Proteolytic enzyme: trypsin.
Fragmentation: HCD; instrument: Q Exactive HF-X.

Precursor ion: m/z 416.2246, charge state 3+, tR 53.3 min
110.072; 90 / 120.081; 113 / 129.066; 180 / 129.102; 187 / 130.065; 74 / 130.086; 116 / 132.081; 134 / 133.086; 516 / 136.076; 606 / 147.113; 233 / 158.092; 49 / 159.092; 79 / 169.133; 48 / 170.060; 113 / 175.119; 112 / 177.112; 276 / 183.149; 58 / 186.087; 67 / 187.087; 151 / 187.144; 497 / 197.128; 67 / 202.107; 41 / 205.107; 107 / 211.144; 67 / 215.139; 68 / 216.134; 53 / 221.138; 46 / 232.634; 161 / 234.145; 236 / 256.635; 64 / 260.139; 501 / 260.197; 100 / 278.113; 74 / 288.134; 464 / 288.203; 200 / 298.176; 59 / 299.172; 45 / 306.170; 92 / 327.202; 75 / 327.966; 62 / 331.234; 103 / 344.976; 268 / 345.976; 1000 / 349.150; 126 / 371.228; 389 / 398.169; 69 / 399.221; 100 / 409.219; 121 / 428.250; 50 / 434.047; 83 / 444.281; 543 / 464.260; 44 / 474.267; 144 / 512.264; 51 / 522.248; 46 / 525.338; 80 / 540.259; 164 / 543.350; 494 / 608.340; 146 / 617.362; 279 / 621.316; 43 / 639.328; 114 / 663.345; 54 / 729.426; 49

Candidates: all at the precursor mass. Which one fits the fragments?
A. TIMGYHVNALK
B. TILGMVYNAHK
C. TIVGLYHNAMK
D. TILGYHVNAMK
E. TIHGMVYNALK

It is E, TIHGMVYNALK. Matched b and y fragment ions: 4 for A, 2 for B, 3 for C, 2 for D and 8 for E.

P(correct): 0.99
Fragment matches:
110.072 → Imm-H
129.102 → y1-H2O
130.086 → y1-NH3
136.076 → Imm-Y
147.113 → y1
187.144 → a2
197.128 → b2-H2O
215.139 → b2
260.197 → y2
299.172 → NAL internal
331.234 → y3
349.150 → YNA internal
409.219 → b4
428.250 → y4-NH3
512.264 → a5
522.248 → b5-H2O
540.259 → b5
608.340 → y5
621.316 → b6-H2O
639.328 → b6